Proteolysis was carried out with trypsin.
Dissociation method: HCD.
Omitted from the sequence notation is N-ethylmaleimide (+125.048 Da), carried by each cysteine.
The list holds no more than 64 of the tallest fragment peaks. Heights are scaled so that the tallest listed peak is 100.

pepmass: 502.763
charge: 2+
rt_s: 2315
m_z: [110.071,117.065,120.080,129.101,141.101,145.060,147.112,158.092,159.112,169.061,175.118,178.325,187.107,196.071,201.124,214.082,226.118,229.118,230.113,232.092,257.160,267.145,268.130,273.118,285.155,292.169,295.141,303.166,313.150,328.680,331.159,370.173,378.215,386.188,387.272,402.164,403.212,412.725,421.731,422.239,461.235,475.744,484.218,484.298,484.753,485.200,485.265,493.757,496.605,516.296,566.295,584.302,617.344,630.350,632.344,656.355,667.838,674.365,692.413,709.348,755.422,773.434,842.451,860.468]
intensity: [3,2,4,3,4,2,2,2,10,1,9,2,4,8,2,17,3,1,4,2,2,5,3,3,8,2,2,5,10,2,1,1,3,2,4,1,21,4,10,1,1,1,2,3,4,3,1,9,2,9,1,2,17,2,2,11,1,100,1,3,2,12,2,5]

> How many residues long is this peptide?
10 residues in total.

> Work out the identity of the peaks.
y1 +R	175.118
y3 +PM	403.212
y4 +L	516.296
y5 +T	617.344
y6 +G	674.365
y7 +V	773.434
y8 +S	860.468
b2 +GS	145.060
b3 +S	232.092
b4 +V	331.159
y1-NH3	158.092
y3-NH3	386.188
y6-H2O	656.355
y6-H2O++	328.680
y7-H2O	755.422
y7-H2O++	378.215
y8-H2O	842.451
y8-H2O++	421.731
b3-H2O	214.082
b4-H2O	313.150
b5-H2O	370.173
b7-H2O	584.302
a2	117.065
a4	303.166
precursor-H2O++	493.757
SV-CO internal	159.112
SV internal	187.107

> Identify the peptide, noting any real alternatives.
GSSVGTLPMR [secure]

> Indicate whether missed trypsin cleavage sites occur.
None present.

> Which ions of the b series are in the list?
b2, b3 and b4.

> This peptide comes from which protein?
MIT domain-containing protein (FGENESH: predicted gene_4.7, A0A0K3CCV5, Rhodotorula toruloides), residues 663 to 672 (other genes whose proteins hold it: 1).